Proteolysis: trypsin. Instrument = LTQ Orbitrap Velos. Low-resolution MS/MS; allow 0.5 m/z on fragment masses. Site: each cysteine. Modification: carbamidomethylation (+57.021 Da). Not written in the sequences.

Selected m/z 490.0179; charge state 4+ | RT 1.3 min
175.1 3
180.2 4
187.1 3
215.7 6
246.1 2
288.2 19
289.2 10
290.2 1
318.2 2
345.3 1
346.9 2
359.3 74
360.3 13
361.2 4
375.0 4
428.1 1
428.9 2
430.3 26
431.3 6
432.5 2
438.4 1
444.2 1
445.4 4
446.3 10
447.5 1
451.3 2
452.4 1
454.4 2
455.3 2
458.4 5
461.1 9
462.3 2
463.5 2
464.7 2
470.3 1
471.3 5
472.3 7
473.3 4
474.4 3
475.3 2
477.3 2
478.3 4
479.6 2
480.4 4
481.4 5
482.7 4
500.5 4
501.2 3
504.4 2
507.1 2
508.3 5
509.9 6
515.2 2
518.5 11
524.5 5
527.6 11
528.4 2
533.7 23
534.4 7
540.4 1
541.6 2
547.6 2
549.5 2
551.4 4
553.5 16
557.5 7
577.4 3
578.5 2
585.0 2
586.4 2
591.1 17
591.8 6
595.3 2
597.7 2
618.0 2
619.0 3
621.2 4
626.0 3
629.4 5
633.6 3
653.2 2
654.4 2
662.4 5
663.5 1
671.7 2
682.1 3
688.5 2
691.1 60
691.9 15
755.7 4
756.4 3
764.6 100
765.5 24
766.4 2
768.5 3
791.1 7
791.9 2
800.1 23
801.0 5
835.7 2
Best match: ADLPLLSHHLPADFAALR
Confidence: 0.99
Next best: none
Molecular formula: C90H141N25O24 | Error: -8.0 ppm | Bond coverage: 7 of 17 | Order not fixed by the main ion series: A1-D2, P4-D13
Fragment ions:
y1: 175.1
b2: 187.1
y2: 288.2
y3: 359.3
y3 M+1: 360.3
y4: 430.3
y4 M+1: 431.3
b13+++: 461.1
b15+++: 533.7
y15+++: 553.5
y5: 577.4
y16+++: 591.1
b13++: 691.1
b14++: 764.6
b15++: 800.1